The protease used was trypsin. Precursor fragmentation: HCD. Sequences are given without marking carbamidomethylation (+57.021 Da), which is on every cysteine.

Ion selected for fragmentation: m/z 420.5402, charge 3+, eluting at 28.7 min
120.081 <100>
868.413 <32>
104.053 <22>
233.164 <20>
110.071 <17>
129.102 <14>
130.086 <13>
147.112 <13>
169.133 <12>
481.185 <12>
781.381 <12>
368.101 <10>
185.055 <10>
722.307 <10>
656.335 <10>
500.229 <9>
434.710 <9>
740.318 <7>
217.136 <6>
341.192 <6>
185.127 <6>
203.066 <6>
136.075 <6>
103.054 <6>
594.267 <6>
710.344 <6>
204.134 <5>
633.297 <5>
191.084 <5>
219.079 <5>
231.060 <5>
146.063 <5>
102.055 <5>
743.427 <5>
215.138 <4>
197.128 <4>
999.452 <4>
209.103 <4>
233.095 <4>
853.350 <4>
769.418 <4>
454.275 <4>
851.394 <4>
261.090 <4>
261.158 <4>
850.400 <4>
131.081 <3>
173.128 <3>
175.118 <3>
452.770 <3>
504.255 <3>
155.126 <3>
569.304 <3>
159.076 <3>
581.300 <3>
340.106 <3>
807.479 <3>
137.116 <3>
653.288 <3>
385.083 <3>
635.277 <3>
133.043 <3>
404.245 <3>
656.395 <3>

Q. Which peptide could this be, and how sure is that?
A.
1. FLMSAERYDK (0.99)

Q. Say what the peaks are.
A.
ion	m/z
y1	147.11
y4	581.30
y5	710.34
y6	781.38
y7	868.41
y7++	434.71
y8	999.45
y8++	500.23
b2	261.16
y1-H2O	129.10
y1-NH3	130.09
y7-H2O	850.40
y7-NH3	851.39
a2	233.16
SA-CO internal	131.08
SA internal	159.08
MS-CO internal	191.08
MS internal	219.08
imm E	102.06
imm M	104.05
imm F	120.08
imm Y	136.08

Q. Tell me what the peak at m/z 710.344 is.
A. The annotation at m/z 710.344 is y5, which stands for the last 5 residues (ERYDK), charge 1+.

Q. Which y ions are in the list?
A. y1, y4, y5, y6, y7 and y8.

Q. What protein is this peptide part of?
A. von Willebrand factor A domain-containing protein 8 (VWA8, A3KMH1), residues 205 to 214.

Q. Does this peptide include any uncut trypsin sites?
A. The enzyme failed to cut after R7, giving a count of 1.